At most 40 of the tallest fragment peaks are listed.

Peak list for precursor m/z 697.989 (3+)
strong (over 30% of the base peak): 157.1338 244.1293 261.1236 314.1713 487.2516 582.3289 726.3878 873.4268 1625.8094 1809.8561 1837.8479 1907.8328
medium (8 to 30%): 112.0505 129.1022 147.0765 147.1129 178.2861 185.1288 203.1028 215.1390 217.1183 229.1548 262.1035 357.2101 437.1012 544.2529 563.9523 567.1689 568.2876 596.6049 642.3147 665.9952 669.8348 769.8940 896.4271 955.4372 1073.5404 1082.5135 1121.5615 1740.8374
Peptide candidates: {"AIS[Phospho]DSSLHQTVM[Oxidation]GGSHQLK": "60%", "AISDS[Phospho]SLHQTVM[Oxidation]GGSHQLK": "35%"}
Localization is not certain.
Source protein: Uncharacterized protein (A0A913Y6U6)
Residues: 134-152
Observed mass: 2090.945 Da
Ions assigned (top candidate): 147.1129 = y1 | 726.3878 = y7 | 873.4268 = y8 | 1073.5404 = y10 | 669.8348 = y12^2 | 769.8940 = y14^2 | 1625.8094 = y15 | 1740.8374 = y16 | 1907.8328 = y17 | 185.1288 = b2 | 129.1022 = y1-18 | 1809.8561 = y17-98 | 1121.5615 = b11-98 | 157.1338 = a2

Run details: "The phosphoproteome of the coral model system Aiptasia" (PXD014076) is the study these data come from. The sample originates from Exaiptasia diaphana. Recorded for this sample: material: whole anemones; extract: TiO2 phosphopeptide enrichment after high pH fractionation. Proteins were subjected to digestion with trypsin. Fragments with a clear isotope pattern were recalculated as singly charged ions.